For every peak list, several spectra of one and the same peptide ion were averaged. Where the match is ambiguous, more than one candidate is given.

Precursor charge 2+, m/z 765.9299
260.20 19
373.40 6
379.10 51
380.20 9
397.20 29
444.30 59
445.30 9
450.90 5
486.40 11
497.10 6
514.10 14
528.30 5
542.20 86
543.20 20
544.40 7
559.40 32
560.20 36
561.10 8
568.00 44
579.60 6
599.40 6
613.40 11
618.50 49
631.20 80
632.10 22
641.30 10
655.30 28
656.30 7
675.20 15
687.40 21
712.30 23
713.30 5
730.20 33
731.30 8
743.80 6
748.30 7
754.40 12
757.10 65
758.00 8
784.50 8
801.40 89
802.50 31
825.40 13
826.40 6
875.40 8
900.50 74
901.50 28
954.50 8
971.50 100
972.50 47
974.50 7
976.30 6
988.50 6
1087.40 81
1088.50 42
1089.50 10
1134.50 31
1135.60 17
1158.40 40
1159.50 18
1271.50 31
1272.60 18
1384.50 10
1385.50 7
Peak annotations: y2 (260.20); y3 (373.40); y4 (444.30); y5 (559.40); y6 (687.40); y7 (801.40); y8 (900.50); y8(2+) (450.90); y9 (971.50); y9(2+) (486.40); y10 (1134.50); y10(2+) (568.00); y11(2+) (618.50); y12(2+) (675.20); b4 (397.20); b5 (560.20); b6 (631.20); b7 (730.20); b10 (1087.40); b11 (1158.40); b12 (1271.50); b13 (1384.50); y7-NH3 (784.50); b4-H2O (379.10); b5-H2O (542.20); b6-H2O (613.40); b7-H2O (712.30); prec-H2O(2+) (757.10); y4 isotope (445.30); b5 isotope (561.10); b6 isotope (632.10); b7 isotope (731.30); y7 isotope (802.50); y8 isotope (901.50); b10 isotope (1088.50); y10 isotope (1135.60); b11 isotope (1159.50); b12 isotope (1272.60); b13 isotope (1385.50)
Putative peptide: Q(pyro)ALTYAVNKDAIIK, near certain
Mods: cyclisation to pyroglutamate on Q1
Monoisotopic mass: 1529.8453 Da
Share of listed intensity explained: 83%
Backbone bonds with an ion: 12 of 13
Protein match: Dipeptide-binding protein (dppA, P23847)
Protein's organism: Escherichia coli

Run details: Sample organism: Escherichia coli. The technique used to fragment the peptides was CID. MS2 resolution: low (0.5 m/z tolerance).